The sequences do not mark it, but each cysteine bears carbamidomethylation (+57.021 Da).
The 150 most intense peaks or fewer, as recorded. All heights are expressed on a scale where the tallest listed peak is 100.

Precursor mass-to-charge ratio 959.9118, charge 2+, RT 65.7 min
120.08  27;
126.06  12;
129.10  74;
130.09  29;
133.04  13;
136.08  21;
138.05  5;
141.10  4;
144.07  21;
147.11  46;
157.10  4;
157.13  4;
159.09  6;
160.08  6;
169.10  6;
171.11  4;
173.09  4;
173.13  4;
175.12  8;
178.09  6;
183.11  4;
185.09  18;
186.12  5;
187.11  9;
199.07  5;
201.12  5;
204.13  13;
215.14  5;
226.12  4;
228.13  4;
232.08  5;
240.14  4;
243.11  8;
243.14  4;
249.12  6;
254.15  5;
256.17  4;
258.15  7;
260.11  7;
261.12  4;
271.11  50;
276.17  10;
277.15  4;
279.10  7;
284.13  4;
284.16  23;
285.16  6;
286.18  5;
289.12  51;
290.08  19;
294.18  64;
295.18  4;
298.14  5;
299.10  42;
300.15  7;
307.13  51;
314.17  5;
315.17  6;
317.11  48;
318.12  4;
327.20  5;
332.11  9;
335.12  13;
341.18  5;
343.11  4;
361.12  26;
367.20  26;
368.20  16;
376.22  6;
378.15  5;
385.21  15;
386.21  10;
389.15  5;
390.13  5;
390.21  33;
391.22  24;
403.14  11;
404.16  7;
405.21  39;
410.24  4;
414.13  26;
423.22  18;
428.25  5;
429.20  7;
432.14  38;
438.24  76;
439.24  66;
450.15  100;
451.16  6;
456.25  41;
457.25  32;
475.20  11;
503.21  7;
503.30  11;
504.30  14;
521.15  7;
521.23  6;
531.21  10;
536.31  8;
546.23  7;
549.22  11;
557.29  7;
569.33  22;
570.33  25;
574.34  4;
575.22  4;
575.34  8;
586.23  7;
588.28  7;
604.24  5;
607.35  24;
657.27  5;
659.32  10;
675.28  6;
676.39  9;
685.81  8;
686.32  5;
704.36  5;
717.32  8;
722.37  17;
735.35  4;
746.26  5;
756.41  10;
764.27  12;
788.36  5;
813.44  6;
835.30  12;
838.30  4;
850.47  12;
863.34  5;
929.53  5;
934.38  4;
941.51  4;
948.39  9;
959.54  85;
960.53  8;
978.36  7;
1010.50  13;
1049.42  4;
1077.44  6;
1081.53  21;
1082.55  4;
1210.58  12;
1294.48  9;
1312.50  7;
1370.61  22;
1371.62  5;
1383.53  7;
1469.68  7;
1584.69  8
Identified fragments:
* 120.08 = imm. F
* 129.10 = y1-H2O
* 130.09 = y1-NH3
* 133.04 = imm. C(cam)
* 136.08 = imm. Y
* 144.07 = a1
* 147.11 = y1
* 215.14 = internal IE-CO
* 232.08 = internal AC
* 243.14 = internal IE
* 260.11 = internal VC
* 276.17 = y2-H2O
* 277.15 = y2-NH3
* 279.10 = internal YD
* 290.08 = internal CE
* 294.18 = y2
* 295.18 = y2 M+1
* 300.15 = internal DAI
* 307.13 = a2
* 314.17 = internal AIE
* 315.17 = internal KDA
* 317.11 = b2-H2O
* 318.12 = b2-H2O M+1
* 335.12 = b2
* 343.11 = internal CEA-H2O
* 361.12 = internal CEA
* 389.15 = internal VCE
* 404.16 = internal CKD
* 405.21 = y3-H2O
* 423.22 = y3
* 428.25 = internal KDAI
* 429.20 = internal DAIE
* 432.14 = b3-H2O
* 450.15 = b3
* 451.16 = b3 M+1
* 475.20 = internal ACKD
* 521.15 = internal CEAC
* 521.23 = a4
* 531.21 = b4-H2O
* 536.31 = y4
* 549.22 = b4
* 607.35 = y5
* 685.81 = y11++
* 704.36 = y6-H2O
* 722.37 = y6
* 735.35 = y12++
* 838.30 = b6
* 850.47 = y7
* 1010.50 = y8
* 1081.53 = y9
* 1210.58 = y10
* 1294.48 = b10-H2O
* 1312.50 = b10
* 1370.61 = y11
* 1371.62 = y11 M+1
* 1383.53 = b11
* 1469.68 = y12
* 1584.69 = y13
Best hit: (+42.01)-EYDVCEACKDAIEFK, weak
Precursor neutral mass: 1917.809 Da

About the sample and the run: The sample is from Treponema denticola ATCC 35405. Protein cleavage by trypsin. Measured on Q Exactive.